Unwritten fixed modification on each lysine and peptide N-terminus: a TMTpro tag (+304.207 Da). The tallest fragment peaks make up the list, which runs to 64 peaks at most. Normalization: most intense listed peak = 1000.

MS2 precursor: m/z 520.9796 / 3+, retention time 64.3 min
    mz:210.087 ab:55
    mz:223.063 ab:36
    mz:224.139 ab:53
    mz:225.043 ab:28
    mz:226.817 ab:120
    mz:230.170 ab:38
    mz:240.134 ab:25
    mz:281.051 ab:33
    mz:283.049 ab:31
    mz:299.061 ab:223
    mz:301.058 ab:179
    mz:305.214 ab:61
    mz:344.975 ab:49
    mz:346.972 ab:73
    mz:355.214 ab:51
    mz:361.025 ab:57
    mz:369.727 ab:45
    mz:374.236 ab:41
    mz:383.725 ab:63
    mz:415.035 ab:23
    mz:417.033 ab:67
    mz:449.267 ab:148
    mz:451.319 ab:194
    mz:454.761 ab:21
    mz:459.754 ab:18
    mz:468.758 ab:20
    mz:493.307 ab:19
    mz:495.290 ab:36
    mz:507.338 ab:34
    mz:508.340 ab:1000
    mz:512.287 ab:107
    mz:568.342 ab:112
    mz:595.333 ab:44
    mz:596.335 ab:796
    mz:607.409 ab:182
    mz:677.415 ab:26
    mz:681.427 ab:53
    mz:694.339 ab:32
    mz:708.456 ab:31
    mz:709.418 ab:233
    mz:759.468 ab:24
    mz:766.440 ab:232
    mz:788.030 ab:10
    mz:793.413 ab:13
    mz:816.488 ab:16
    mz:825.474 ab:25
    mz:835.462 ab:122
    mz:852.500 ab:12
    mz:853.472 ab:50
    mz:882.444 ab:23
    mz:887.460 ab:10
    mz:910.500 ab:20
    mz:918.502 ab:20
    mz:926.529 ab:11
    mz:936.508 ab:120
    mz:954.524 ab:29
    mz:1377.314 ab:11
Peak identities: 305.214 tag ion, 449.267 b2, 451.319 y1, 508.340 y2, 568.342 a3, 596.335 b3, 607.409 y3, 681.427 a4, 708.456 y4, 709.418 b4, 766.440 b5, 825.474 a6, 835.462 b6-H2O, 853.472 b6, 926.529 a7, 936.508 b7-H2O, 954.524 b7
Suggested sequence: SGFLGSTVGK
Est. probability: 0.99
PTMs: only the fixed ones; Calculated mass: 1559.9168 Da; Backbone bonds with an ion: 8 of 9; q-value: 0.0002; From protein: Putative cytochrome B subunit (sdhC, Q6MRQ1); Neutral mass: 1559.917 Da; Order not fixed by the main ion series: S1-G2

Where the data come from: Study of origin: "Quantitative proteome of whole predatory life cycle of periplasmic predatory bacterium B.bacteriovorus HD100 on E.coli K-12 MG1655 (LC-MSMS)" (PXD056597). The sample material stems from Bdellovibrio bacteriovorus HD100. Recorded for this sample: strain: HD100 and K-12 MG1655; material: cell pellet; genotype: wild type; medium: Ca/HEPES buffer. Proteolysis was carried out with trypsin. MS/MS acquired on Orbitrap Fusion Lumos.